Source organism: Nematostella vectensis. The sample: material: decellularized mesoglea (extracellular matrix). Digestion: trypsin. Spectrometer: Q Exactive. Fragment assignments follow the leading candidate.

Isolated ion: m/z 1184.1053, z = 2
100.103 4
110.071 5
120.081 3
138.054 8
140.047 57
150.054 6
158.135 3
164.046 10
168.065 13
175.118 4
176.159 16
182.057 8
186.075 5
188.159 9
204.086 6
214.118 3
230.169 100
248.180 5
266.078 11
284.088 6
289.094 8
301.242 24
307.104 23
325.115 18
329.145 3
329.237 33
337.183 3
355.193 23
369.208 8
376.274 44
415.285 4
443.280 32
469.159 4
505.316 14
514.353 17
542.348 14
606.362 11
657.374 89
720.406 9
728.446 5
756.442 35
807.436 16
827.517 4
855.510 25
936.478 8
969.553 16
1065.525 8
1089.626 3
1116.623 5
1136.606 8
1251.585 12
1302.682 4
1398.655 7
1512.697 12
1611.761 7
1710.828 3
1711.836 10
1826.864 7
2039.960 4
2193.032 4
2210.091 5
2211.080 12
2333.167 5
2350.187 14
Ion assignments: 120.081 -> F immonium, 214.118 -> internal NV, 230.169 -> tag ion, 301.242 -> a1+, 329.145 -> internal NVD, 329.237 -> b1+, 376.274 -> y1+, 415.285 -> a2+, 443.280 -> b2+, 505.316 -> y2+, 514.353 -> a3+, 542.348 -> b3+, 606.362 -> y3+, 657.374 -> b4+, 720.406 -> y4+, 728.446 -> a5+, 756.442 -> b5+, 807.436 -> y5+, 827.517 -> a6+, 855.510 -> b6+, 936.478 -> y6+, 969.553 -> b7+, 1065.525 -> y7+, 1116.623 -> b8+, 1251.585 -> y9+, 1302.682 -> b10+, 1398.655 -> y10+, 1512.697 -> y11+, 1611.761 -> y12+, 1710.828 -> y13+
Sequences that fit:
1) [TMT6plex]-VNVDVVNFGEEESNTEK[TMT6plex] (99%)
Mods: a TMT 6/10/11-plex tag on the N-terminus and a TMT 6/10/11-plex tag on K17
Monoisotopic mass: 2366.2007 Da
Precursor mass error: -2.0 ppm
Intensity explained: 63%
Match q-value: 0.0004
Protein: 26S proteasome non-ATPase regulatory subunit 4 (NEMVEDRAFT_v1g236108, A7SYY2)
Residues: 135-151
Protein's organism: Nematostella vectensis